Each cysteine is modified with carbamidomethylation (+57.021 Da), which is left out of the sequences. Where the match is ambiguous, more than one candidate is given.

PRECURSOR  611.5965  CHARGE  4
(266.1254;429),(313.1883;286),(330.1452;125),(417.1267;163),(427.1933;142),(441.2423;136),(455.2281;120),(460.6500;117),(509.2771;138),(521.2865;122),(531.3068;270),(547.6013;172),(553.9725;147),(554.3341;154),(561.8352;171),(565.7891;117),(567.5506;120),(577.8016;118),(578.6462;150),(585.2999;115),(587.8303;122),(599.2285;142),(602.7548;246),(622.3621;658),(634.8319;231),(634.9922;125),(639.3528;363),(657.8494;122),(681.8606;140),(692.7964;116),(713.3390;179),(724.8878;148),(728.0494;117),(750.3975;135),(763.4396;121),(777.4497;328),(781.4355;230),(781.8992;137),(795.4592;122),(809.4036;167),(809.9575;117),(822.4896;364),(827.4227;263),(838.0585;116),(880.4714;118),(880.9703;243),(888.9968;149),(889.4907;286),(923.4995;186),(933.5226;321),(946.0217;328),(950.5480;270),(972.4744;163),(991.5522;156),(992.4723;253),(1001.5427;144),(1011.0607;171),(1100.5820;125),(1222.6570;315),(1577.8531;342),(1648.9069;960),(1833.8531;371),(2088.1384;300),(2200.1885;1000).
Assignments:
509.2771	y4
622.3621	y5 +L
822.4896	y7 +SL
950.5480	y8 +Q
441.2423	y11^3+ +EEL
1577.8531	y13 +QK
1648.9069	y14 +A
888.9968	y15^2+ +Q
554.3341	b5
795.4592	b7 +LQ
561.8352	b10^2+ +AQK
2200.1885	b19
933.5226	y8-NH3
587.8303	y10-H2O^2+
880.4714	y15-NH3^2+
1100.5820	y19-NH3^2+
777.4497	b7-H2O
681.8606	b12-H2O^2+
313.1883	internal LQA
880.9703	y15-NH3^2+ M+1
889.4907	y15^2+ M+1
First choice: LLQAQLQAQKEELQSLLHQPK
Probability: 99%
Could also be: none
Elemental formula: C108H183N31O33
Neutral mass: 2442.357 Da

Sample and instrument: Species of origin: Mus musculus. The sample: material: bone marrow myeloma cells; treatment: immunoprecipitation with anti-YBX1 antibody; extract: YBX1 immunoprecipitate, in-gel trypsin digest. Proteolysis was carried out with trypsin. Which instrument and fragmentation? Q Exactive HF and CID.